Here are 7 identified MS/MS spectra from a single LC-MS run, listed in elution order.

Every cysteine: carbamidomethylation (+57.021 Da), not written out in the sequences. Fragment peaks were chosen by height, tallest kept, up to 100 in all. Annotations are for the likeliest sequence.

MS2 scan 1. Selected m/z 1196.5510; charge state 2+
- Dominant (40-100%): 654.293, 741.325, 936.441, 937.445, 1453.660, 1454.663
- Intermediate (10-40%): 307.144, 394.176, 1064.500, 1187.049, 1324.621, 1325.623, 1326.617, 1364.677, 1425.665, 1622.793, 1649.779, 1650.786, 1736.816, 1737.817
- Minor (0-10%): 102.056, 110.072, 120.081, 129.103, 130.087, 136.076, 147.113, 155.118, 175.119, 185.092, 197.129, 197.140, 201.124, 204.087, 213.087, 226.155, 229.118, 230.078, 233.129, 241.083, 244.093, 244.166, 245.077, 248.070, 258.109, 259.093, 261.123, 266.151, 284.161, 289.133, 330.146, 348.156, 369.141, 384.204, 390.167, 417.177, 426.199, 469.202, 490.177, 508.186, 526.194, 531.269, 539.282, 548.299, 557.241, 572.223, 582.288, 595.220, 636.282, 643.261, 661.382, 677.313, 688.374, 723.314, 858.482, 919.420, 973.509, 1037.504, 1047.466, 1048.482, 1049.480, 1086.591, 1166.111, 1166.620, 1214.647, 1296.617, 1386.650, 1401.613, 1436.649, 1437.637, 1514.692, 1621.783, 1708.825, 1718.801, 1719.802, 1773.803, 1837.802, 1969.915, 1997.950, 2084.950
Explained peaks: 147.113 is y1 +K | 307.144 is y2 +C | 394.176 is y3 +S | 557.241 is y4 +Y | 654.293 is y5 +P | 741.325 is y6 +S | 937.445 is y8 +PV | 1454.663 is y12 | 129.103 is y1-H2O | 130.087 is y1-NH3 | 289.133 is y2-H2O | 636.282 is y5-H2O | 723.314 is y6-H2O | 1436.649 is y12-H2O | 1437.637 is b11-H2O | 185.092 is int(SP) | 197.129 is int(PV) | 233.129 is int(PY-CO) | 244.093 is int(DQ) | 248.070 is int(SC) | 261.123 is int(PY) | 266.151 is int(PVS-H2O) | 284.161 is int(PVS) | 330.146 is int(SPY-H2O) | 348.156 is int(SPY) | 390.167 is int(PYE) | 508.186 is int(PYSC) | 102.056 is imm E | 120.081 is imm F | 136.076 is imm Y
Top candidate: (+42.01)-RGFFICDQPYEPVSPYSCK
Chance of being right: 0.90
Calculated mass: 2391.0664 Da | Precursor neutral mass: 2391.087 Da | Stretches of unproven order: R1-D7, Q8-E11, P12-V13

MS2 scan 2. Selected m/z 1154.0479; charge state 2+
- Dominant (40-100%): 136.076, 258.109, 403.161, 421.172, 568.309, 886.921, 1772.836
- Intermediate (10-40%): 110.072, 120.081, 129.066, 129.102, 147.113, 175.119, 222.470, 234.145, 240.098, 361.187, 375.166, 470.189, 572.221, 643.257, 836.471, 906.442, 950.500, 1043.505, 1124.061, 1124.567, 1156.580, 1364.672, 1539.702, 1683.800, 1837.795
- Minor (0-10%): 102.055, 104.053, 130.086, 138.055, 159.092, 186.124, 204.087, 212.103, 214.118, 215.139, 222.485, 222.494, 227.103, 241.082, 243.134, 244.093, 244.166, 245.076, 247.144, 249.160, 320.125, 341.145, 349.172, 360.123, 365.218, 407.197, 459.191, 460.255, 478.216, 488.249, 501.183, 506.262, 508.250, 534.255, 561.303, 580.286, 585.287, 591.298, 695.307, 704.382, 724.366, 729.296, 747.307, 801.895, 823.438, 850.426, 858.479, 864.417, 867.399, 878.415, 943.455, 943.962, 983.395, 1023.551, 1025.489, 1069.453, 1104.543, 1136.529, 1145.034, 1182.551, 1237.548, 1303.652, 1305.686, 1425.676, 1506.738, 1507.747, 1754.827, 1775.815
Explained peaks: 147.113 is y1 +K | 234.145 is y2 +S | 349.172 is y3 +D | 478.216 is y4 +E | 591.298 is y5 +L | 704.382 is y6 +L | 906.442 is y8 +SD | 1043.505 is y9 +H | 1156.580 is y10 +L | 1303.652 is y11 +F | 1772.836 is y15 | 886.921 is y15 2+ | 943.455 is y16 2+ +I | 258.109 is b2 +EQ | 421.172 is b3 +Y | 534.255 is b4 +I | 129.102 is y1-H2O | 130.086 is y1-NH3 | 1025.489 is y9-H2O | 1754.827 is y15-H2O | 878.415 is y15-NH3 2+ | 240.098 is b2-H2O | 241.082 is b2-NH3 | 403.161 is b3-H2O | 102.055 is a1 | 506.262 is a4 | 1145.034 is prec-NH3 2+ | 212.103 is int(PN) | 215.139 is int(LE-CO) | 243.134 is int(LE) | 244.093 is int(NE) | 245.076 is int(ED) | 341.145 is int(PNE) | 470.189 is int(PNEE) | 488.249 is int(YIPN) | 110.072 is imm H | 120.081 is imm F | 136.076 is imm Y | 943.962 is y16 2+ isotope
Top candidate: EQYIPNEEFLHSDLLEDSK at M+1
Chance of being right: 0.90
Calculated mass: 2305.0750 Da | Precursor neutral mass: 2306.081 Da (M+1 peak) | Stretches of unproven order: E1-Q2, P5-E8, S12-D13

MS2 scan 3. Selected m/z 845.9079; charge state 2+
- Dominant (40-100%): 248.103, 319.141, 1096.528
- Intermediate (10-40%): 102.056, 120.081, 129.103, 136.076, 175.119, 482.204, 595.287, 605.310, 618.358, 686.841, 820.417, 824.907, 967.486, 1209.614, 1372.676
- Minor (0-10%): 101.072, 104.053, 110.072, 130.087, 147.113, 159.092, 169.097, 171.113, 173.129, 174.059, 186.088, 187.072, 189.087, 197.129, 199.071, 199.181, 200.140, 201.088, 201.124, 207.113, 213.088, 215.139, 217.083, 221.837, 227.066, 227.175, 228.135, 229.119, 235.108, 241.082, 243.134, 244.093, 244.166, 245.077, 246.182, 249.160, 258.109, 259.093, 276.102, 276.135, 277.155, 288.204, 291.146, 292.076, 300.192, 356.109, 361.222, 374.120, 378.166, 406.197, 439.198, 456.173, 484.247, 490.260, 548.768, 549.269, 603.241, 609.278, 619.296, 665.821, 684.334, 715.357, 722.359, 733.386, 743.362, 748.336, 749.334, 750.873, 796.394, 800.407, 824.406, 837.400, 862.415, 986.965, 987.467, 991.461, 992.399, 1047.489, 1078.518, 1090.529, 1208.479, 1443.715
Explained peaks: 175.119 is y1 +R | 361.222 is y3 +SV | 490.260 is y4 +E | 618.358 is y5 +K | 733.386 is y6 +D | 820.417 is y7 +S | 967.486 is y8 +F | 484.247 is y8 2+ | 1096.528 is y9 +E | 548.768 is y9 2+ | 1209.614 is y10 +I | 605.310 is y10 2+ | 1372.676 is y11 +Y | 686.841 is y11 2+ | 1443.715 is y12 +A | 722.359 is y12 2+ | 248.103 is b2 +(+43.01)-GF | 319.141 is b3 +A | 482.204 is b4 +Y | 595.287 is b5 +I | 1078.518 is y9-H2O | 291.146 is a3 | 837.400 is prec-NH3 2+ | 189.087 is int(ES-CO) | 199.071 is int(ES-H2O) | 207.113 is int(AY-CO) | 215.139 is int(IE-CO) | 217.083 is int(ES) | 235.108 is int(AY) | 243.134 is int(IE) | 249.160 is int(YI-CO) | 277.155 is int(YI) | 406.197 is int(YIE) | 102.056 is imm E | 120.081 is imm F | 136.076 is imm Y | 549.269 is y9 2+ isotope
Top candidate: (+43.01)-GFAYIEFSDKESVR
Chance of being right: 0.99
Calculated mass: 1689.7999 Da | Precursor neutral mass: 1689.801 Da | Stretches of unproven order: G1-F2, S12-V13

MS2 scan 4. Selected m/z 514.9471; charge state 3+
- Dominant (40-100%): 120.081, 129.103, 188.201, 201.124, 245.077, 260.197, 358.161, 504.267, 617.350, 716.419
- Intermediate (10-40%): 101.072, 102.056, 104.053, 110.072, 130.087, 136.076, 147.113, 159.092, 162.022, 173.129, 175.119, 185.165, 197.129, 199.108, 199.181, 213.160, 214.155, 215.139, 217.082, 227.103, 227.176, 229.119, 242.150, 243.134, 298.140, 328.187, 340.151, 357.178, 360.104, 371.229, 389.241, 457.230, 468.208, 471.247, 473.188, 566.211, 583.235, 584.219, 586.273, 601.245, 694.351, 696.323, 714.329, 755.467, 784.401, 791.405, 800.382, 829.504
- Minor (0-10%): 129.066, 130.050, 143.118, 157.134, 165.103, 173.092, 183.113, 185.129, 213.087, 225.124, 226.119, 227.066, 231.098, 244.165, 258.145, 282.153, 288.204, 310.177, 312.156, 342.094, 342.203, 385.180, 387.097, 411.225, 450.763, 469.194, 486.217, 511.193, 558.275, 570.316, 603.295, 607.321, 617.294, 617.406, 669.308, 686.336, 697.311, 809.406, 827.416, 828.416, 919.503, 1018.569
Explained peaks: 147.113 is y1 +K | 260.197 is y2 +L | 389.241 is y3 +E | 504.267 is y4 +D | 617.350 is y5 +L | 716.419 is y6 +V | 829.504 is y7 +L | 242.150 is b2 +QL | 357.178 is b3 +D | 486.217 is b4 +E | 601.245 is b5 +D | 714.329 is b6 +L | 827.416 is b7 +L | 129.103 is y1-H2O | 130.087 is y1-NH3 | 371.229 is y3-H2O | 225.124 is b2-NH3 | 340.151 is b3-NH3 | 468.208 is b4-H2O | 469.194 is b4-NH3 | 583.235 is b5-H2O | 584.219 is b5-NH3 | 696.323 is b6-H2O | 697.311 is b6-NH3 | 809.406 is b7-H2O | 101.072 is a1 | 214.155 is a2 | 686.336 is a6 | 328.187 is int(VLD) | 342.094 is int(DED-H2O) | 342.203 is int(DLL) | 358.161 is int(LDE) | 360.104 is int(DED) | 457.230 is int(VLDE) | 471.247 is int(EDLL) | 473.188 is int(LDED) | 102.056 is imm E
Top candidate: QLDEDLLVLDELK
Chance of being right: 0.99
Calculated mass: 1541.8189 Da | Precursor neutral mass: 1541.819 Da | Stretches of unproven order: Q1-L2

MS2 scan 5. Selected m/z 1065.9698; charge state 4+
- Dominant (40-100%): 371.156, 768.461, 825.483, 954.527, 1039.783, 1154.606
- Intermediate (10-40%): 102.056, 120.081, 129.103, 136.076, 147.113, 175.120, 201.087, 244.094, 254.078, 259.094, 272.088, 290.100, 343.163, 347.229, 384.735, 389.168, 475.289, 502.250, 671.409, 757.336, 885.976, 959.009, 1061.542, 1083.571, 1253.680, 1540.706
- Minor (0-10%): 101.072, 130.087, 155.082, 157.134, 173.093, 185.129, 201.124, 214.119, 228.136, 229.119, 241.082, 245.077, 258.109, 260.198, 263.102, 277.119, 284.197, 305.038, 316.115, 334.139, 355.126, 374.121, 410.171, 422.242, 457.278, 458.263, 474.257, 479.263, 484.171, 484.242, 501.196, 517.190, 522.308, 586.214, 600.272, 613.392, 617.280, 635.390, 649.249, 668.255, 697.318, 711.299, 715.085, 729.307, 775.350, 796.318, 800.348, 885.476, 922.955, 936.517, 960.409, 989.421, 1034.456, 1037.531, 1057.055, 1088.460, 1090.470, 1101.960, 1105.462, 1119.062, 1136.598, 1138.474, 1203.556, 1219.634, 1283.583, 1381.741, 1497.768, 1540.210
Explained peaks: 147.113 is y1 +K | 260.198 is y2 +L | 347.229 is y3 +S | 475.289 is y4 +Q | 671.409 is y6 +PV | 768.461 is y7 +P | 384.735 is y7 2+ | 825.483 is y8 +G | 954.527 is y9 +E | 1083.571 is y10 +E | 1154.606 is y11 +A | 1253.680 is y12 +V | 1381.741 is y13 +Q | 290.100 is b3 +DSS | 389.168 is b4 +V | 502.250 is b5 +L | 617.280 is b6 +D | 775.350 is b8 +GT | 1105.462 is b11 +DSQ | 129.103 is y1-H2O | 130.087 is y1-NH3 | 457.278 is y4-H2O | 458.263 is y4-NH3 | 936.517 is y9-H2O | 1136.598 is y11-H2O | 272.088 is b3-H2O | 371.156 is b4-H2O | 484.242 is b5-H2O | 757.336 is b8-H2O | 474.257 is a5 | 155.082 is int(GP) | 173.093 is int(EA-CO) | 201.087 is int(EA) | 201.124 is int(SL) | 228.136 is int(QV) | 229.119 is int(LD) | 241.082 is int(EE-H2O) | 244.094 is int(QD) | 245.077 is int(DE) | 258.109 is int(EQ) | 259.094 is int(EE) | 263.102 is int(FD) | 277.119 is int(FE) | 316.115 is int(EEG) | 334.139 is int(AFD) | 343.163 is int(DQV) | 374.121 is int(DEE) | 410.171 is int(FDF) | 422.242 is int(PPVQ) | 501.196 is int(EQDQ) | 101.072 is imm Q | 102.056 is imm E | 120.081 is imm F
Top candidate: DSSVLDGTDSQTGNDEEAFDFFEEQDQVAEEGPPVQSLK at M+1
Chance of being right: 0.90
Calculated mass: 4258.8462 Da | Precursor neutral mass: 4259.850 Da (M+1 peak) | Stretches of unproven order: D1-S3, G7-T8, D9-Q11, T12-D26, P34-V35

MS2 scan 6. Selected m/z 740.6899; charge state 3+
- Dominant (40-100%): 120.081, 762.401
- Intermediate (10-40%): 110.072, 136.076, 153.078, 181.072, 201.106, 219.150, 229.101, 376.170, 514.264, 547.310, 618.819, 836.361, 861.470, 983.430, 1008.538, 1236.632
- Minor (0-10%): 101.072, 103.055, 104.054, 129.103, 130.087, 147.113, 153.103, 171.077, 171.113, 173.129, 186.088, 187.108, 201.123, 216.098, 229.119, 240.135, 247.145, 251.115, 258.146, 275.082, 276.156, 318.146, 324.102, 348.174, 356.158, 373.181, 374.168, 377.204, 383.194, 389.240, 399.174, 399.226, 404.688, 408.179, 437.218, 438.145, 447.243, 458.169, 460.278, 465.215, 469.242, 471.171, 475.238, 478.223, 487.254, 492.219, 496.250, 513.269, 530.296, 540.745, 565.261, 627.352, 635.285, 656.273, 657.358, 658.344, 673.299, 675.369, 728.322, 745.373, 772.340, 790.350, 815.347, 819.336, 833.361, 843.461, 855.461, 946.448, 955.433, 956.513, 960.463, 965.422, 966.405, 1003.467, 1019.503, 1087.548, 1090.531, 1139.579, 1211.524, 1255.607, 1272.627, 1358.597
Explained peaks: 147.113 is y1 +K | 276.156 is y2 +E | 389.240 is y3 +L | 460.278 is y4 +A | 547.310 is y5 +S | 675.369 is y6 +Q | 762.401 is y7 +S | 861.470 is y8 +V | 1008.538 is y9 +F | 1139.579 is y10 +M | 1236.632 is y11 +P | 618.819 is y11 2+ | 171.113 is b2 +LG | 399.226 is b4 +VE | 513.269 is b5 +N | 673.299 is b6 +C | 836.361 is b7 +Y | 983.430 is b8 +F | 1211.524 is b10 +PM | 1358.597 is b11 +F | 129.103 is y1-H2O | 130.087 is y1-NH3 | 258.146 is y2-H2O | 657.358 is y6-H2O | 658.344 is y6-NH3 | 745.373 is y7-NH3 | 843.461 is y8-H2O | 153.103 is b2-H2O | 656.273 is b6-NH3 | 819.336 is b7-NH3 | 965.422 is b8-H2O | 966.405 is b8-NH3 | 955.433 is a8 | 187.108 is int(VS) | 201.106 is int(PM-CO) | 201.123 is int(VE-CO) | 216.098 is int(SQ) | 219.150 is int(FV-CO) | 229.101 is int(PM) | 229.119 is int(VE) | 247.145 is int(FV) | 275.082 is int(NC) | 324.102 is int(CY) | 374.168 is int(SQSA) | 376.170 is int(FPM) | 438.145 is int(NCY) | 465.215 is int(MFVS) | 471.171 is int(CYF) | 475.238 is int(PMFV) | 101.072 is imm Q | 104.054 is imm M | 120.081 is imm F | 136.076 is imm Y
Top candidate: LGVENCYFPMFVSQSALEK at M+1
Chance of being right: 0.90
Calculated mass: 2218.0439 Da | Precursor neutral mass: 2219.048 Da (M+1 peak) | Stretches of unproven order: L1-G2, V3-E4

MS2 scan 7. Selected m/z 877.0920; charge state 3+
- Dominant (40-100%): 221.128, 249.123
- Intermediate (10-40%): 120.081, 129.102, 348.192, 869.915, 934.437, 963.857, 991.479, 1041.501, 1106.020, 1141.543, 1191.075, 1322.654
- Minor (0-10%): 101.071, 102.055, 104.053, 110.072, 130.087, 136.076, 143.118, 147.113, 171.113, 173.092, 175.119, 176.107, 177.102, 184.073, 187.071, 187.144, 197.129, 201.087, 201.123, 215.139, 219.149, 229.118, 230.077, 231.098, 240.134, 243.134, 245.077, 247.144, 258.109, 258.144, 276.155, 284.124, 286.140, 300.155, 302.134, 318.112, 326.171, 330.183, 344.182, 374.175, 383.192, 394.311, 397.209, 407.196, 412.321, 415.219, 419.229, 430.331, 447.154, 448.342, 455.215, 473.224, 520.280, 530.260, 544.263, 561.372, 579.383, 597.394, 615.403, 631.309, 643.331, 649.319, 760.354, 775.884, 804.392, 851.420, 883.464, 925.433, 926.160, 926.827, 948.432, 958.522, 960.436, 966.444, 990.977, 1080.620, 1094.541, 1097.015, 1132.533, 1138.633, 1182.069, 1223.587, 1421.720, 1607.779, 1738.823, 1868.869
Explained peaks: 147.113 is y1 +K | 276.155 is y2 +E | 407.196 is y3 +M | 520.280 is y4 +L | 851.420 is y7 +TTE | 966.444 is y8 +D | 1094.541 is y9 +K | 1223.587 is y10 +E | 1322.654 is y11 +V | 1421.720 is y12 +V | 775.884 is y13 2+ +E | 1607.779 is y14 +G | 804.392 is y14 2+ | 1738.823 is y15 +M | 869.915 is y15 2+ | 934.437 is y16 2+ +E | 1041.501 is y18 2+ +TL | 1106.020 is y19 2+ +E | 1141.543 is y20 2+ +A | 1191.075 is y21 2+ +V | 249.123 is b2 +TF | 348.192 is b3 +V | 419.229 is b4 +A | 649.319 is b6 +ET | 990.977 is b18 2+ | 129.102 is y1-H2O | 130.087 is y1-NH3 | 258.144 is y2-H2O | 948.432 is y8-H2O | 925.433 is y16-H2O 2+ | 1097.015 is y19-H2O 2+ | 1132.533 is y20-H2O 2+ | 1182.069 is y21-H2O 2+ | 330.183 is b3-H2O | 530.260 is b5-H2O | 631.309 is b6-H2O | 221.128 is a2 | 143.118 is int(VA-CO) | 171.113 is int(VA) | 173.092 is int(AE-CO) | 187.071 is int(GE) | 187.144 is int(TL-CO) | 197.129 is int(TL-H2O) | 201.087 is int(AE) | 201.123 is int(EV-CO) | 215.139 is int(TL) | 219.149 is int(FV-CO) | 229.118 is int(EV) | 231.098 is int(ET) | 243.134 is int(LE) | 247.144 is int(FV) | 284.124 is int(AET-H2O) | 286.140 is int(GEV) | 300.155 is int(VAE) | 302.134 is int(AET) | 318.112 is int(EMG) | 326.171 is int(ETL-H2O) | 344.182 is int(ETL) | 374.175 is int(LEM) | 415.219 is int(AETL) | 447.154 is int(EMGE) | 473.224 is int(ETLE) | 102.055 is imm E | 104.053 is imm M | 120.081 is imm F | 991.479 is b18 2+ isotope
Top candidate: TFVAETLEMGEVVEKDTTELMEK
Chance of being right: 0.99
Calculated mass: 2628.2550 Da | Precursor neutral mass: 2628.254 Da | Stretches of unproven order: T1-F2

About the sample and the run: Biological source: Homo sapiens. Conditions of this sample: material: bladder tissue; method: LC-MS/MS, Q Exactive HF. Protease for the digest: trypsin. Fragmentation | HCD.